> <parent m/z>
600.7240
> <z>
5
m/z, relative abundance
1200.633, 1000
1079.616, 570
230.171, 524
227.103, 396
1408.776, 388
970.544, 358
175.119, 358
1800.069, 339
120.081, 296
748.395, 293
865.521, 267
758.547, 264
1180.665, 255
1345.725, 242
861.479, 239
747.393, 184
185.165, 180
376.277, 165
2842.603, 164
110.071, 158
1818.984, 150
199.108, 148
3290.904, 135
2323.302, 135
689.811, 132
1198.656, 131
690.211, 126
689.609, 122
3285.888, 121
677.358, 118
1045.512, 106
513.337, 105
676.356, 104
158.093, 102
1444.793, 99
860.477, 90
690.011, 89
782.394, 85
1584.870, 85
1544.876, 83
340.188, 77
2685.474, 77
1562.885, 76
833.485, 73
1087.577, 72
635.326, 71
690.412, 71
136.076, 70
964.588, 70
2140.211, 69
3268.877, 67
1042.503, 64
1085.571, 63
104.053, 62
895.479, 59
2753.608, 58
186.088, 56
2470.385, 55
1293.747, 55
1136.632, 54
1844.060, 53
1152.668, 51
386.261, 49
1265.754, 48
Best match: (tmt)-K(tmt)YDVDTLDM(ox)VFLDHWK(tmt)DR (prob. 99%)
Calculated monoisotopic mass: 2998.5831 Da
Backbone bonds with an ion: 13 of 17
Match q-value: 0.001
Protein match: Catechol O-methyltransferase (COMT, P21964)
Ion assignments: 104.053 (imm. M); 110.071 (imm. H); 120.081 (imm. F); 136.076 (imm. Y); 158.093 (y1-NH3); 175.119 (y1); 230.171 (cleaved tag); 833.485 (y4); 865.521 (b3); 964.588 (b4); 970.544 (y5); 1079.616 (b5); 1085.571 (y6); 1152.668 (a6); 1180.665 (b6); 1198.656 (y7); 1265.754 (a7); 1293.747 (b7); 1345.725 (y8); 1408.776 (b8); 1444.793 (y9)

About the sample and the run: The sample was prepared from Homo sapiens. The sample: strain: iPSC line with NKX2-1 GFP and SFTPC tdTomato reporters; material: iPSC-derived alveolar epithelial type 2 cells; genotype: doxycycline-inducible KRAS G12D in AAVS1; extract: whole proteome; tmt mix: doxycycline vs vehicle. The protease here was trypsin. The instrument was Q Exactive HF-X. Peaks come from MaxQuant's processed lists, in which most multiply charged fragments are given as 1+.